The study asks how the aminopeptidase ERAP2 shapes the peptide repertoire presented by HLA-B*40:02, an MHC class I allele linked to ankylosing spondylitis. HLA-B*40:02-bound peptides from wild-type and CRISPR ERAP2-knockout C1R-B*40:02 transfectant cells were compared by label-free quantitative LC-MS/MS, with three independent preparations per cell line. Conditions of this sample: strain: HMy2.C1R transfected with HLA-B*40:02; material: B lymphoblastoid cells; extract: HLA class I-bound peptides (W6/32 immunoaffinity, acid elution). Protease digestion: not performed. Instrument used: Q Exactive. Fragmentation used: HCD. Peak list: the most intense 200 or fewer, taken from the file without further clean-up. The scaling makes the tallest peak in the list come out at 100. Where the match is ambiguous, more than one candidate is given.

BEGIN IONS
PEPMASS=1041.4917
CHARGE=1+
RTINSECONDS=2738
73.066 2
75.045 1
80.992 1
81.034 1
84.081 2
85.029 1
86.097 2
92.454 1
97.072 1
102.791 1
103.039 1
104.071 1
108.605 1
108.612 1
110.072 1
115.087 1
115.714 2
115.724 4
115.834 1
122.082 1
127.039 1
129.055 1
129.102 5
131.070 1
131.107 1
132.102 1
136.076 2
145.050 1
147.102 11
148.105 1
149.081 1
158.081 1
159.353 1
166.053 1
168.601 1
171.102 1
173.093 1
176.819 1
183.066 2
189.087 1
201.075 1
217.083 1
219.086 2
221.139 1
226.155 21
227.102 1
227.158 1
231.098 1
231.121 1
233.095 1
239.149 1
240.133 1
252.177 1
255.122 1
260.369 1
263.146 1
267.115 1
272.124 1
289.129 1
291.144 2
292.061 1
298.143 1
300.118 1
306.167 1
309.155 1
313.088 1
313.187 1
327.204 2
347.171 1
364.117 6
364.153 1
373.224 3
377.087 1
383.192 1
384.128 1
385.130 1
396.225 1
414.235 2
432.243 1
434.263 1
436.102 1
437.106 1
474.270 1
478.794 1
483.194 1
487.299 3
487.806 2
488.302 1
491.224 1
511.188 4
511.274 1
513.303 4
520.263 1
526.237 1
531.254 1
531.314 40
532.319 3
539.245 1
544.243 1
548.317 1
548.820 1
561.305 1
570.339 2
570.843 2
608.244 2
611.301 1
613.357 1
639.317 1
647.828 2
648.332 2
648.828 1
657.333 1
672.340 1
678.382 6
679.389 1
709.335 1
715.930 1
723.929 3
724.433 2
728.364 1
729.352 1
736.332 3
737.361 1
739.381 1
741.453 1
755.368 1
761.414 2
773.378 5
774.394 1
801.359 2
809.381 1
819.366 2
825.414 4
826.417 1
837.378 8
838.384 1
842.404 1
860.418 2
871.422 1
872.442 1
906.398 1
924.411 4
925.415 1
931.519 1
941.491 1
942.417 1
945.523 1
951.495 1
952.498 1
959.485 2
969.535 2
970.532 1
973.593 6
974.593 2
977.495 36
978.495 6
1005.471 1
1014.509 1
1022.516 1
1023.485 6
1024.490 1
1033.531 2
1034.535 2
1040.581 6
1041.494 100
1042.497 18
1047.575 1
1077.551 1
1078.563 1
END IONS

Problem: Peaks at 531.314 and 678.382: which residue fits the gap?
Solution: It works out to 147.068, which fits phenylalanine (F) (residue mass 147.068).

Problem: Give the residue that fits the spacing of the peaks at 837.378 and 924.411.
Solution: The peaks are 87.033 apart, matching serine (S) with residue mass 87.032.

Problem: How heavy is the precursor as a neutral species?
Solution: Computed: 1040.484 Da. Method: (m/z − 1.00728) × 1.

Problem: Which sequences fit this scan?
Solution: SEM(ox)FPKTSV (confidence 0.99)

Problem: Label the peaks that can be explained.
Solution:
84.081,imm(K-NH3)
189.087,a2+
217.083,b2+
300.118,b3-CH4SO+
306.167,y3+
327.204,int. PKT
364.117,b3+
373.224,int. FPK
414.235,int. PKTS
434.263,y4+
474.270,int. FPKT
483.194,a4+
511.188,b4+
513.303,y5-H2O+
520.263,int. M(ox)FPK
531.314,y5+
532.319,y5+ iso1
544.243,b5-CH4SO+
608.244,b5+
672.340,b6-CH4SO+
678.382,y6+
679.389,y6+ iso1
736.332,b6+
761.414,y7-CH4SO+
773.378,b7-CH4SO+
809.381,a7+
819.366,b7-H2O+
825.414,y7+
826.417,y7+ iso1
837.378,b7+
838.384,b7+ iso1
860.418,b8-CH4SO+
906.398,b8-H2O+
924.411,b8+
925.415,b8+ iso1
977.495,precursor-CH4SO+
978.495,precursor-CH4SO+ iso1
1023.485,precursor-H2O+
1024.490,precursor-H2O+ iso1
1041.494,precursor+
1042.497,precursor+ iso1

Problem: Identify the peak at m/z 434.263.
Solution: m/z 434.263 represents y4+, namely the last 4 residues (KTSV), charge 1+.

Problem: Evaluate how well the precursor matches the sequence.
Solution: The calculated m/z is 1041.4921, so the error is -0.4 ppm.

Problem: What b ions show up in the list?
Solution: b2, b3, b4, b5, b6, b7 and b8.

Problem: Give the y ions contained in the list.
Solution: y3, y4, y5, y6 and y7.